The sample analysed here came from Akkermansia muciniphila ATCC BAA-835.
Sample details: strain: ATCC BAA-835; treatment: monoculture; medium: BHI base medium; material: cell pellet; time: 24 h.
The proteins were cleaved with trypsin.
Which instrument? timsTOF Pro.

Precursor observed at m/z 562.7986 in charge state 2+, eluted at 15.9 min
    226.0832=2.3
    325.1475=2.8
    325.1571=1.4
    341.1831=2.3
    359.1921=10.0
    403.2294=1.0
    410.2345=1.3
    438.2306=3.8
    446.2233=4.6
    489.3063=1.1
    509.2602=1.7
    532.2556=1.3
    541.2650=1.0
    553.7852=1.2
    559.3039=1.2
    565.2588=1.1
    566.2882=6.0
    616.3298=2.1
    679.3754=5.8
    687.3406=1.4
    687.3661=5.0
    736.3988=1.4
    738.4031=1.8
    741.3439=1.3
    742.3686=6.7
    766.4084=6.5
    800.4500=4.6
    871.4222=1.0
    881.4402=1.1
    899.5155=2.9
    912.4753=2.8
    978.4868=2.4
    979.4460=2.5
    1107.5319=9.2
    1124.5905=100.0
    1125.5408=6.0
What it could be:
1. QD(-h2o)VLAGLSPDK, 90%
Calculated mass: 1123.5873 Da
Matched intensity: 78%
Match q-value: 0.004
Precursor neutral mass: 1123.583 Da
Residues whose order the peaks leave open: Q1-D2, P9-D10
Explained peaks:
m/z 359.1921: y_3+
m/z 446.2233: y_4+
m/z 559.3039: y_5+
m/z 616.3298: y_6+
m/z 687.3661: y_7+
m/z 800.4500: y_8+
m/z 899.5155: y_9+
m/z 226.0832: b_2+
m/z 325.1475: b_3+
m/z 438.2306: b_4+
m/z 566.2882: b_6+
m/z 679.3754: b_7+
m/z 766.4084: b_8+
m/z 978.4868: b_10+
m/z 341.1831: y_3-H2O+
m/z 1124.5905: precursor+